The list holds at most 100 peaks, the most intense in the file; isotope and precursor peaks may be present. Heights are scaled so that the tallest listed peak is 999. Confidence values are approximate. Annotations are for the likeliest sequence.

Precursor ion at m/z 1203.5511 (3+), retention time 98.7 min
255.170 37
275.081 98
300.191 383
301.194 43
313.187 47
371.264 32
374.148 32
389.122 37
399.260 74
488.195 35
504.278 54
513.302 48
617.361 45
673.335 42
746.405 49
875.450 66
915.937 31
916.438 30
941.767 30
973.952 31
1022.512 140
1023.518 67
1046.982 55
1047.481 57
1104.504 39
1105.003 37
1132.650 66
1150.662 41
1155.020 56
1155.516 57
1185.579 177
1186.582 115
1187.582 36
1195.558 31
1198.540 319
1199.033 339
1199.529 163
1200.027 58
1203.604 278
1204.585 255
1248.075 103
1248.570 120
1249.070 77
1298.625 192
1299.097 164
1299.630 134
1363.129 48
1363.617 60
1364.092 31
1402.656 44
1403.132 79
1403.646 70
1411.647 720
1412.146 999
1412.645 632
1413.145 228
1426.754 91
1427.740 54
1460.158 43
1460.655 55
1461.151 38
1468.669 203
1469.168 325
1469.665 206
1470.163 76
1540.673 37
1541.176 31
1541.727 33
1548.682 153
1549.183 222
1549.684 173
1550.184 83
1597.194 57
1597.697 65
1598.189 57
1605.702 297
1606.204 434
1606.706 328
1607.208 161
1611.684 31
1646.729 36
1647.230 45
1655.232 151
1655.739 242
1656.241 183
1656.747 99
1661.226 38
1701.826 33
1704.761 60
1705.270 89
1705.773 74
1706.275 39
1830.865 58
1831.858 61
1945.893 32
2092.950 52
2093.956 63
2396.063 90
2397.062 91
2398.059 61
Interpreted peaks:
mz,ion
275.081,int. NC(cam)
300.191,b3
301.194,b3 13C
313.187,int. VVN
371.264,a4
374.148,int. VNC(cam)
389.122,int. NC(cam)N
399.260,b4
488.195,int. VNC(cam)N
504.278,y4
513.302,b5
617.361,y5
673.335,b6
746.405,y6
875.450,y7
915.937,y14²⁺
916.438,y14²⁺ 13C
1022.512,y8
1023.518,y8 13C
1046.982,y16²⁺
1047.481,y16²⁺ 13C
1104.504,y17²⁺
1105.003,y17²⁺ 13C
1155.020,y18²⁺
1155.516,y18²⁺ 13C
1185.579,y9
1186.582,y9 13C
1187.582,y9 13C2
1198.540,y19²⁺
1199.033,y19²⁺ 13C
1199.529,y19²⁺ 13C2
1200.027,y19²⁺ 13C3
1248.075,y20²⁺
1248.570,y20²⁺ 13C
1249.070,y20²⁺ 13C2
1363.129,y22²⁺
1402.656,y23-H2O²⁺
1403.132,y23-NH3²⁺
1403.646,y23-NH3²⁺ 13C
1411.647,y23²⁺
1412.146,y23²⁺ 13C
1412.645,y23²⁺ 13C2
1413.145,y23²⁺ 13C3
1426.754,y11
1460.158,y24-NH3²⁺
1460.655,y24-NH3²⁺ 13C
1461.151,y24-NH3²⁺ 13C2
1468.669,y24²⁺
1469.168,y24²⁺ 13C
1469.665,y24²⁺ 13C2
1470.163,y24²⁺ 13C3
1548.682,y25²⁺
1549.183,y25²⁺ 13C
1549.684,y25²⁺ 13C2
1550.184,y25²⁺ 13C3
1597.194,y26-NH3²⁺
1597.697,y26-NH3²⁺ 13C
1598.189,y26-NH3²⁺ 13C2
1605.702,y26²⁺
1606.204,y26²⁺ 13C
1606.706,y26²⁺ 13C2
1607.208,y26²⁺ 13C3
1646.729,b15-NH3
1655.232,y27²⁺
1655.739,y27²⁺ 13C
1656.241,y27²⁺ 13C2
1656.747,y27²⁺ 13C3
1701.826,y13
1704.761,y28²⁺
1705.270,y28²⁺ 13C
1705.773,y28²⁺ 13C2
1706.275,y28²⁺ 13C3
1830.865,y14
1831.858,y14 13C
1945.893,y15
2092.950,y16
2093.956,y16 13C
2396.063,y19
2397.062,y19 13C
2398.059,y19 13C2
Potential peptides:
1) TVVVNC(cam)NPETVSTDFDEC(cam)DKLYFEELSLER | 99%
PTMs: carbamidomethylation on C6 and carbamidomethylation on C18; Molecular formula: C155H238N38O57S2; Mass error: -0.5 ppm; Matched intensity: 87%; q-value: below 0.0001; Species: Mus musculus; Precursor neutral mass: 3607.631 Da; Order taken from the database: T1-V2, E9-T10, C18-D19, K20-L21, S27-R30

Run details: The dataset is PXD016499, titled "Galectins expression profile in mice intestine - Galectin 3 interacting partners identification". The sample originates from Mus musculus. Recorded for this sample: strain: C57BL/6; material: jejunum enterocytes. Proteins were proteolysed with trypsin. Peptides were fragmented with HCD.